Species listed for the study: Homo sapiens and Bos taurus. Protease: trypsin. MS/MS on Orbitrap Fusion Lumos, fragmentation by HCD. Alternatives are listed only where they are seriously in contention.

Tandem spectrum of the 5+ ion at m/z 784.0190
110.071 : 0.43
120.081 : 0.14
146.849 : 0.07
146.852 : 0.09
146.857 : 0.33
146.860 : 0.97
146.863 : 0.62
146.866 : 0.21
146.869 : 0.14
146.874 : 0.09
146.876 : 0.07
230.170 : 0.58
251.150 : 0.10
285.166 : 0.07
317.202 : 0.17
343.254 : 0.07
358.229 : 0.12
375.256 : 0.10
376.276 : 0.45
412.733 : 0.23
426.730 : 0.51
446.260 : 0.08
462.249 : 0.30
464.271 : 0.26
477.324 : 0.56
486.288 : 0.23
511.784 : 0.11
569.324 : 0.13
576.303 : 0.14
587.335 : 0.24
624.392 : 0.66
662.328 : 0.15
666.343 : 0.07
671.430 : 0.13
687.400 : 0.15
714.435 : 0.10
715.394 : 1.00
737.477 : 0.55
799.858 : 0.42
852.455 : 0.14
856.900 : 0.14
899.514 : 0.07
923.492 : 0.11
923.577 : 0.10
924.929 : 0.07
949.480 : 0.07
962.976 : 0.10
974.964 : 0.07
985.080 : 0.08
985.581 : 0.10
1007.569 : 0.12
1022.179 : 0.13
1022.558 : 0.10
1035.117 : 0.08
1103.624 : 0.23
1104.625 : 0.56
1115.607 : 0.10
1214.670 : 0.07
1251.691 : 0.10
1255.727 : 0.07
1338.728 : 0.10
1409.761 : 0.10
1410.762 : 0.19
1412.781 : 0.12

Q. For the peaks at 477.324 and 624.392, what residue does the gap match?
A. Difference 147.068, in line with phenylalanine (F) (residue mass 147.068).

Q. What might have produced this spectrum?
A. [+229.1629]-QQTQHAVEGDC[+57.0215]DIHVLK[+229.1629]QDGQFSVLFTK[+229.1629] (very strong, 99%)

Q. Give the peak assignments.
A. [(110.07, "immonium H"), (120.08, "immonium F"), (230.17, "tag ion"), (251.15, "IH internal"), (358.23, "b1"), (376.28, "y1"), (426.73, "b5(2+)"), (462.25, "b6(2+)"), (477.32, "y2"), (486.29, "b2"), (511.78, "b7(2+)"), (569.32, "b3-H2O"), (576.30, "b8(2+)"), (587.34, "b3"), (624.39, "y3"), (662.33, "b10(2+)"), (687.40, "a4"), (714.44, "LK[+229.1629]QD internal"), (715.39, "b4"), (737.48, "y4"), (799.86, "b12(2+)"), (852.46, "b5"), (923.49, "b6"), (923.58, "y6"), (924.93, "b14(2+)"), (949.48, "b21(3+)"), (985.08, "y13(2+)"), (985.58, "y13(2+) 13C"), (1022.56, "b7"), (1255.73, "y9")]